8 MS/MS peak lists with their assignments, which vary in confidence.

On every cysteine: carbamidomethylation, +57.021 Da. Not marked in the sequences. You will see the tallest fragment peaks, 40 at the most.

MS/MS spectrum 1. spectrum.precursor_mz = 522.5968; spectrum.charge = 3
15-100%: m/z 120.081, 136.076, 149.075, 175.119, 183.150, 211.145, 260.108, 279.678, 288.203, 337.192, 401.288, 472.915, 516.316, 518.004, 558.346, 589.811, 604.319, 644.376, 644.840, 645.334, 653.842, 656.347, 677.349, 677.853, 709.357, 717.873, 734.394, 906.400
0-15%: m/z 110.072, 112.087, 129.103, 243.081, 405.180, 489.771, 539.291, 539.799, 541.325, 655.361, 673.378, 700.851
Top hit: MQQAEQALQDILR, carrying a sodium ion in place of a proton (+21.982 Da) at an undetermined site [fairly high]
Assignments: {"175.119": "y1", "288.203": "y2", "401.288": "y3", "516.316": "y4", "644.376": "y5", "589.811": "y10++", "653.842": "y11++", "717.873": "y12++", "260.108": "b2", "644.840": "y11-H2O++", "645.334": "y11-NH3++", "709.357": "y12-NH3++", "243.081": "b2-NH3", "112.087": "immonium R-NH3"}

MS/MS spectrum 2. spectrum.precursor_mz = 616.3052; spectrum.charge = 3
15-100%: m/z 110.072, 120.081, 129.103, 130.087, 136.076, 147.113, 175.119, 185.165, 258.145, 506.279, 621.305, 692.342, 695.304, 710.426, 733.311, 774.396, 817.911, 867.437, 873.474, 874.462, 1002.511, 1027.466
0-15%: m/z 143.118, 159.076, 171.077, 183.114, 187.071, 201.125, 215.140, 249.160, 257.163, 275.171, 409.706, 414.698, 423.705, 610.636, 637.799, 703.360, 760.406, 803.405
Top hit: (+42.01)-AGEVERDLDKADSMIR [fairly high]
Assignments: {"175.119": "y1", "506.279": "y4", "621.305": "y5", "692.342": "y6", "774.396": "y13++", "867.437": "y15++", "171.077": "b2", "1027.466": "b9", "803.405": "y7-NH3", "610.636": "precursor-NH3+++"}

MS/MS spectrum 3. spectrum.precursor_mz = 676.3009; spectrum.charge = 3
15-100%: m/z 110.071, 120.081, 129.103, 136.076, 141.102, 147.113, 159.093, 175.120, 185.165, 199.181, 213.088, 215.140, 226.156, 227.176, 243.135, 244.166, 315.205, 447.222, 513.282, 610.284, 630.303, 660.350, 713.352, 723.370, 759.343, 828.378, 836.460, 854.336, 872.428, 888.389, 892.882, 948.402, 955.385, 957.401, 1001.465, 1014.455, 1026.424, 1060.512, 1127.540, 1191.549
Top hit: no reliable match

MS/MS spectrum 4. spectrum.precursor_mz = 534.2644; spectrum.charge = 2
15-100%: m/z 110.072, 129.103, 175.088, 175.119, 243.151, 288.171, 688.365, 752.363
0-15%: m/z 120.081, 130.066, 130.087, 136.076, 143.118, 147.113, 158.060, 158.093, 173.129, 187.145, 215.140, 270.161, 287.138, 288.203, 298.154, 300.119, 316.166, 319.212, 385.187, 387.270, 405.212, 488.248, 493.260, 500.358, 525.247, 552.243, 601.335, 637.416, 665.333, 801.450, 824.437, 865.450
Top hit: W(+15.99)ISIM(+15.99)TER [fairly high]
Assignments: {"175.119": "y1", "405.212": "y3", "552.243": "y4", "665.333": "y5", "752.363": "y6", "865.450": "y7", "316.166": "b2", "158.093": "y1-NH3", "287.138": "y2-NH3", "488.248": "y4-CH4SO", "601.335": "y5-CH4SO", "688.365": "y6-CH4SO", "801.450": "y7-CH4SO", "298.154": "b2-H2O", "385.187": "b3-H2O", "175.088": "a1", "288.171": "a2"}

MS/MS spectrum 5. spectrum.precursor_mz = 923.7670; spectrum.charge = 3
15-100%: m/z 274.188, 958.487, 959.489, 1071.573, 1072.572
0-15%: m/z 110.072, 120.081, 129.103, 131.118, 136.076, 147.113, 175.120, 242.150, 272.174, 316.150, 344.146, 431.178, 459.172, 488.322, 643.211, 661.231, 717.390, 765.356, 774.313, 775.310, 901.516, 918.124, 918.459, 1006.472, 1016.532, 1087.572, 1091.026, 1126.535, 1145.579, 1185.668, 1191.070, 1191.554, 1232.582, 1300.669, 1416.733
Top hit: LQM(+15.99)EAGLCEEQLNQADALLQSDVR, carrying a sodium ion in place of a proton (+21.982 Da) at an undetermined site [low]
Assignments: {"175.120": "y1", "274.188": "y2", "717.390": "y6", "901.516": "y8", "1016.532": "y9", "1087.572": "y10", "1091.026": "y19++", "1126.535": "y20++", "1191.070": "y21++", "242.150": "b2"}

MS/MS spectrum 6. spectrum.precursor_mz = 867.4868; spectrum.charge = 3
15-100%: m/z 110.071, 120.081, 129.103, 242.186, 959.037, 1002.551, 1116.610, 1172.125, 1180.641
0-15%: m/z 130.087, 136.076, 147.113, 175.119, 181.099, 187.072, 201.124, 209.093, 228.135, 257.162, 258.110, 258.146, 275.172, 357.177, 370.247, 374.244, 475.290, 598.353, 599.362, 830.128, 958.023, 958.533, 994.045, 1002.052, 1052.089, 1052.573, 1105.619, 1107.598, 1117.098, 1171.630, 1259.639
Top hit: unassigned

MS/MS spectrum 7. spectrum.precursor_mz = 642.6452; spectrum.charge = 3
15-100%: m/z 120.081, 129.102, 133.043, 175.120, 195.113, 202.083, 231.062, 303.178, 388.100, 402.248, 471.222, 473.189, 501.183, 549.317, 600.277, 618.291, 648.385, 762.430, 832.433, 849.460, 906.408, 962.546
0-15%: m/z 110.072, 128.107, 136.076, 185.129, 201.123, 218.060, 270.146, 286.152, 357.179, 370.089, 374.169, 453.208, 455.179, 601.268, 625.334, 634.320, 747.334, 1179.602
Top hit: (+42.01)-LGGSNFEGCISNVFVQR [fairly high]
Assignments: {"175.120": "y1", "303.178": "y2", "402.248": "y3", "549.317": "y4", "648.385": "y5", "762.430": "y6", "849.460": "y7", "962.546": "y8", "1179.602": "y10", "270.146": "b3", "357.179": "b4", "471.222": "b5", "618.291": "b6", "747.334": "b7", "286.152": "y2-NH3", "832.433": "y7-NH3", "195.113": "b2-H2O", "453.208": "b5-H2O", "600.277": "b6-H2O", "601.268": "b6-NH3", "128.107": "a1", "185.129": "a2", "201.123": "internal-IS", "202.083": "internal-SN", "218.060": "internal-GC", "120.081": "immonium F", "133.043": "immonium C(cam)"}

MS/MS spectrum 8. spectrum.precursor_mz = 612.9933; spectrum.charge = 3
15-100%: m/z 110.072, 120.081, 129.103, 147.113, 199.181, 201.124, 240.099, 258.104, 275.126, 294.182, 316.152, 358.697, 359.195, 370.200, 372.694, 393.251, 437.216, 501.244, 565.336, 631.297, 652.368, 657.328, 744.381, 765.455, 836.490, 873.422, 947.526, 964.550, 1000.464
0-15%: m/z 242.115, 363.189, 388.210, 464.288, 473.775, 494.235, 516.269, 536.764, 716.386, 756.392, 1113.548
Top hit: HPGAFTSILNFYRTGR [very low]
Assignments: {"744.381": "b13-NH3++", "110.072": "immonium H", "120.081": "immonium F"}

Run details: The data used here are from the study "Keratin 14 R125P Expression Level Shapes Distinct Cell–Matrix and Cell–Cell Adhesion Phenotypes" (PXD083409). Material from Homo sapiens was analysed. Cells grown 72 h, crosslinked with DTBP, lysed in RIPA, cell bodies washed off, adhesion complexes scraped, acetone-precipitated, in-gel trypsin digested; nanoLC-MS/MS (UltiMate 3000, Q Exactive HF, 60 min gradient), Mascot/Scaffold spectral counting. Sample conditions: material: integrin adhesion complexes from keratinocytes; time: 72 h culture; extract: DTBP-crosslinked integrin adhesion complex isolation, in-gel trypsin digestion. Proteolysis: trypsin. The data come from Q Exactive HF.